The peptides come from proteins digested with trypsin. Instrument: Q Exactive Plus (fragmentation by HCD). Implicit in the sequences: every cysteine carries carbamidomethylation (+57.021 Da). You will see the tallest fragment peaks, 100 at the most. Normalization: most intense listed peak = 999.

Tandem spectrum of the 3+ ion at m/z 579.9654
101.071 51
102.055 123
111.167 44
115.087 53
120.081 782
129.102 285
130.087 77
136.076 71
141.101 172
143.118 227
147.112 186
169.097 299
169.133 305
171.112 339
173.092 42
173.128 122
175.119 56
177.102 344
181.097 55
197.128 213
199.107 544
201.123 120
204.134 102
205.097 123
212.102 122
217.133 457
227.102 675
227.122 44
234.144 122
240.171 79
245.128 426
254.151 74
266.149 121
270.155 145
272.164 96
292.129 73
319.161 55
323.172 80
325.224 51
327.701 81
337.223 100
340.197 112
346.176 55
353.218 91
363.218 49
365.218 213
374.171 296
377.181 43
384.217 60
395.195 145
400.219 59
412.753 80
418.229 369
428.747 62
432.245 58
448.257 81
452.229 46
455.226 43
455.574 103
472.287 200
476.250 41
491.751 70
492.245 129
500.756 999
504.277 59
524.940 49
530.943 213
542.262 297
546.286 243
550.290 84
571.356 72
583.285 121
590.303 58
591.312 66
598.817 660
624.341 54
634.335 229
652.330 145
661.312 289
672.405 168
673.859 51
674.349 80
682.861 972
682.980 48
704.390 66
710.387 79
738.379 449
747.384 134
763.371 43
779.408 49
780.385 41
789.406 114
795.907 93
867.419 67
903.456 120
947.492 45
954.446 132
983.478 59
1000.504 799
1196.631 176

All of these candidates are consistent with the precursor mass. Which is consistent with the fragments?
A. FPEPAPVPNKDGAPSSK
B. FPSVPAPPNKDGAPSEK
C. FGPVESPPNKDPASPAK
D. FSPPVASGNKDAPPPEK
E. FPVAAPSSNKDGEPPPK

Best fit: A
b and y ions matched to peaks: 21 for A, 4 for B, 3 for C, 2 for D and 6 for E.

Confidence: secure, 99%
Peak assignments:
102.06 → imm. E
120.08 → imm. F
129.10 → y1-H2O
130.09 → y1-NH3
141.10 → PA-CO internal
147.11 → y1
169.10 → PA internal
169.13 → PV-CO internal
197.13 → PV internal
199.11 → PE-CO internal
212.10 → PN internal
217.13 → a2
227.10 → PE internal
234.14 → y2
245.13 → b2
266.15 → PAP internal
340.20 → PNK internal
346.18 → a3
365.22 → PAPV internal
374.17 → b3
395.20 → PEPA internal
400.22 → y4-H2O
418.23 → y4
452.23 → y9 2+
455.23 → PNKD internal
455.57 → y14 3+
491.75 → y10-H2O 2+
492.25 → y10-NH3 2+
500.76 → y10 2+
530.94 → y16 3+
542.26 → b5
546.29 → y6
550.29 → y11 2+
583.29 → PNKDGA internal
590.30 → y12-NH3 2+
591.31 → PEPAPV internal
598.82 → y12 2+
634.34 → y13 2+
661.31 → y7
673.86 → y14-H2O 2+
674.35 → y14-NH3 2+
682.86 → y14 2+
710.39 → a7
738.38 → b7
747.38 → y15 2+
789.41 → y8
795.91 → y16 2+
903.46 → y9
983.48 → y10-NH3
1000.50 → y10
1196.63 → y12